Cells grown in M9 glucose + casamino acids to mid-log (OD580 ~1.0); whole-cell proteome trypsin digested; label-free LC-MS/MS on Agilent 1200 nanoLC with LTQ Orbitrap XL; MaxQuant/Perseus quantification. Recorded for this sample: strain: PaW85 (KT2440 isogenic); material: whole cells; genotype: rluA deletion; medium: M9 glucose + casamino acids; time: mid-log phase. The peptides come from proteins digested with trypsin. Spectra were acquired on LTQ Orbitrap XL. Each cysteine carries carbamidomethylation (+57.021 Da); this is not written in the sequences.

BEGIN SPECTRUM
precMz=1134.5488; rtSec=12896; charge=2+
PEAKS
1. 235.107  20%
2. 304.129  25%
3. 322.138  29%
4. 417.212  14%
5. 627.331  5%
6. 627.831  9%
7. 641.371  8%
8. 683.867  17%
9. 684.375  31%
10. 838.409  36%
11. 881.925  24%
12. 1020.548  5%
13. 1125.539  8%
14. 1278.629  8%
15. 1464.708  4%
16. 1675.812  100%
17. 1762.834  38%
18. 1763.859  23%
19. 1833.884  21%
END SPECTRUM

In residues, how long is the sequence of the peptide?
19 amino acid residues.

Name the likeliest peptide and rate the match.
{"AYSIASPNWEEHLEFFSIK": "almost certain, 99%"}

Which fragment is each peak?
ion	m/z
b2	235.107
b3-18	304.129
b3	322.138
b4-18	417.212
y5	641.371
y13^2	838.409
y14^2	881.925
y8	1020.548
parent-18^2	1125.539
y10	1278.629
y11	1464.708
y13	1675.812
y14	1762.834
y15	1833.884

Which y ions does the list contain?
y5, y8, y10, y11, y13, y14 and y15.

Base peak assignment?
The signal at m/z 1675.812 corresponds to y13, namely the last 13 residues (PNWEEHLEFFSIK), charge 1+.

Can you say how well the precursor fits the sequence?
m/z (calc) = 1134.5522; error = -3.0 ppm.